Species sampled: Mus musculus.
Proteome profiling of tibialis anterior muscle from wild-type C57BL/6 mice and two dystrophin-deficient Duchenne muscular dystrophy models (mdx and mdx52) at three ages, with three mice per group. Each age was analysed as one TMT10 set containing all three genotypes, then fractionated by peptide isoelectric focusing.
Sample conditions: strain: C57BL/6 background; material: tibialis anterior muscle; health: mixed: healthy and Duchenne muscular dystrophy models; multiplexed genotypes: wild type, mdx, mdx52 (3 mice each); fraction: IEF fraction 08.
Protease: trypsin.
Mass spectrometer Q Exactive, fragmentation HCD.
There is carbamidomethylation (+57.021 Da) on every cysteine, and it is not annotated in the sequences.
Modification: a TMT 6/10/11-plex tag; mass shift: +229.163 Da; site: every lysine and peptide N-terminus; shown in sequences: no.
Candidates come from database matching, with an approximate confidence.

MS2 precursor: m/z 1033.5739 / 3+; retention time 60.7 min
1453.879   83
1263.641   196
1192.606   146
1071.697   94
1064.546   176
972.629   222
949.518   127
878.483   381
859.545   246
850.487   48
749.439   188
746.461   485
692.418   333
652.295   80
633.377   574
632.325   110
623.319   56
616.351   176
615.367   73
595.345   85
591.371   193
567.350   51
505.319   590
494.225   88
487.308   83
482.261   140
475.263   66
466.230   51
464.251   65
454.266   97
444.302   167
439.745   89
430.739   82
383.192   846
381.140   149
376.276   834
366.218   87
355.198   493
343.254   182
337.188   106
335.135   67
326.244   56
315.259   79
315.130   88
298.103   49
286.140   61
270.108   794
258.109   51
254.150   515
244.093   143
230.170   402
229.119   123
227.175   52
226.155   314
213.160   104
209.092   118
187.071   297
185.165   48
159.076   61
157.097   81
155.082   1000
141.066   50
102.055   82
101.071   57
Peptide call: ITFTGEADQAPGVEPGDIVLLLQEK
Probability correct: 99%
PTMs: only the fixed ones
Elemental formula: C134[13C]8H230N30[15N]2O44
Calculated monoisotopic mass: 3097.6953 Da
Precursor error: +1.5 ppm
Intensity explained: 83%
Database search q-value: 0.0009
Order taken from the database: P11-E14, P15-I18
Fragment assignments:
155.082,internal PG
383.192,internal PGVE
376.276,y1
270.108,internal PGD
505.319,y2
633.377,y3
254.150,internal PGV
746.461,y4
230.170,tag ion
878.483,b6
692.418,b4
187.071,internal GE
859.545,y5
972.629,y6
1263.641,b10
591.371,b3
749.439,b5
343.254,b1
1064.546,b8
616.351,y3-NH3
444.302,b2
1192.606,b9
244.093,internal DQ
482.261,internal PGDIV
949.518,b7
229.119,internal VE
213.160,internal IV
1071.697,y7
315.130,internal ADQ
595.345,internal PGDIVL
487.308,y2-H2O
1453.879,y11
102.055,E immonium
157.097,internal GV
315.259,a1
615.367,y3-H2O
286.140,internal GVE
159.076,internal TG
101.071,Q immonium
326.244,internal IVL
227.175,internal LL
258.109,internal QE
141.066,internal TG-H2O
850.487,a6
185.165,internal IV-CO